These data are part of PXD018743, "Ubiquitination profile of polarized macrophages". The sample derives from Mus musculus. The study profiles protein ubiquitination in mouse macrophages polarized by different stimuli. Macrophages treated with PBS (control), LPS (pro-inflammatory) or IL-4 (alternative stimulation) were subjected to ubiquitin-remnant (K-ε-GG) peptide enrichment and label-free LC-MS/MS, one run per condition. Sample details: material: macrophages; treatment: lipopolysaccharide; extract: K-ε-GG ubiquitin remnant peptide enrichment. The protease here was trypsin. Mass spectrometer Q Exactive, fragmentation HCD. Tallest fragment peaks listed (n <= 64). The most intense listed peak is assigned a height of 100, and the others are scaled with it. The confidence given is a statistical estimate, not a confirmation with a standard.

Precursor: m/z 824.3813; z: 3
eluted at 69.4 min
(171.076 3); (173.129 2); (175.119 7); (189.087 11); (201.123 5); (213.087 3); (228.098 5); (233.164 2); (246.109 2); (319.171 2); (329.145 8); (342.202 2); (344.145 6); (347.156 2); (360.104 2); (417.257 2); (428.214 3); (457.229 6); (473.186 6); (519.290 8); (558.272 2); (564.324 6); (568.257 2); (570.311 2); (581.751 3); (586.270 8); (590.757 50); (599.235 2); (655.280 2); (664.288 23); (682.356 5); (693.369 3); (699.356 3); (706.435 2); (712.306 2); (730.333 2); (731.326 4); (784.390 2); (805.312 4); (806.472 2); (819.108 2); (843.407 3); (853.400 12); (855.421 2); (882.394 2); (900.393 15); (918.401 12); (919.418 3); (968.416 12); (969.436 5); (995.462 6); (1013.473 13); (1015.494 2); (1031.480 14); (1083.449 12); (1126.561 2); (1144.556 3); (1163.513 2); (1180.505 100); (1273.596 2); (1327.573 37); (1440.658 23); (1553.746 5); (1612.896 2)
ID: TSGTVEDDLIIFPDDC(cam)EFK(gg)R - 0.99
Modifications: carbamidomethylation on C16 and a diglycine remnant of ubiquitin on K19 | Chemical formula: C106H163N27O39S | Calculated monoisotopic mass: 2470.1322 Da | Error: -4.1 ppm | Intensity explained: 84% | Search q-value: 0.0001 | Measured neutral mass: 2470.122 Da | Order not fixed by the main ion series: T1-S2, E6-D8
Peak labels: 171.076 (b2-H2O); 173.129 (internal TV-CO); 175.119 (y1); 189.087 (b2); 201.123 (internal TV); 213.087 (internal PD); 228.098 (b3-H2O); 246.109 (b3); 329.145 (b4-H2O); 342.202 (internal DLI); 344.145 (internal VED); 347.156 (b4); 360.104 (internal EDD); 417.257 (y2); 428.214 (b5-H2O); 457.229 (internal DDLI); 473.186 (internal EDDL); 564.324 (y3); 581.751 (y8-H2O²⁺); 590.757 (y8²⁺); 655.280 (y9-H2O²⁺); 664.288 (y9²⁺); 693.369 (y4); 805.312 (b8); 853.400 (y5); 900.393 (b9-H2O); 918.401 (b9); 968.416 (y6); 1013.473 (y15²⁺); 1031.480 (b10); 1083.449 (y7); 1126.561 (b11-H2O); 1144.556 (b11); 1180.505 (y8); 1327.573 (y9); 1440.658 (y10); 1553.746 (y11)